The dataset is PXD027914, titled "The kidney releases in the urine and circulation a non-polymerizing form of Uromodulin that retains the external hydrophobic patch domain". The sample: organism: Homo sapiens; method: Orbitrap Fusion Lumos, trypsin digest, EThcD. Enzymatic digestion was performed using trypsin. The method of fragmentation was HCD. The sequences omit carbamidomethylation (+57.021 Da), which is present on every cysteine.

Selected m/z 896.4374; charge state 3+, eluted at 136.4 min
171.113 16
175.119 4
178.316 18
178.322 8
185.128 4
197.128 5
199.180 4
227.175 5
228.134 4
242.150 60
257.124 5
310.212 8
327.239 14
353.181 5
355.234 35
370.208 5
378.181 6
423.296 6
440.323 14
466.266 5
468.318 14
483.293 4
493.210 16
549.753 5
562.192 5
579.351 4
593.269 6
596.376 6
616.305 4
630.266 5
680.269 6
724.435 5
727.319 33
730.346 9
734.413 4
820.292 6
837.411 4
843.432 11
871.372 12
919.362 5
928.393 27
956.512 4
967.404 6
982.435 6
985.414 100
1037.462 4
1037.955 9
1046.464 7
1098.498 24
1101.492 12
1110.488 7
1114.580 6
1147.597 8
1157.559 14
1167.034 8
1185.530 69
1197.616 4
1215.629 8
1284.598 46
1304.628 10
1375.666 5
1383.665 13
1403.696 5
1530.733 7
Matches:
- GLALLQQSACDFVVSLGGGSPHDCAK (confidence 99%)
Theoretical neutral mass: 2686.2843 Da | Precursor mass error: +2.2 ppm | Share of listed intensity explained: 82% | Bond coverage: 18 of 25 | Measured neutral mass: 2686.290 Da
Peak assignments:
m/z 378.181: y3
m/z 493.210: y4
m/z 630.266: y5
m/z 727.319: y6
m/z 871.372: y8
m/z 928.393: y9
m/z 985.414: y10
m/z 1098.498: y11
m/z 549.753: y11²⁺
m/z 1185.530: y12
m/z 593.269: y12²⁺
m/z 1284.598: y13
m/z 1383.665: y14
m/z 1530.733: y15
m/z 982.435: y19²⁺
m/z 1046.464: y20²⁺
m/z 1110.488: y21²⁺
m/z 1167.034: y22²⁺
m/z 171.113: b2
m/z 242.150: b3
m/z 355.234: b4
m/z 468.318: b5
m/z 596.376: b6
m/z 724.435: b7
m/z 1157.559: b11
m/z 1304.628: b12
m/z 1403.696: b13
m/z 967.404: y10-H2O
m/z 1037.462: y20-H2O²⁺
m/z 1037.955: y20-NH3²⁺
m/z 1101.492: y21-H2O²⁺
m/z 579.351: b6-NH3
m/z 327.239: a4
m/z 440.323: a5
m/z 185.128: int. LA
m/z 199.180: int. LL-CO
m/z 227.175: int. LL
m/z 228.134: int. LGG
m/z 257.124: int. QQ
m/z 370.208: int. LQQ
m/z 483.293: int. LLQQ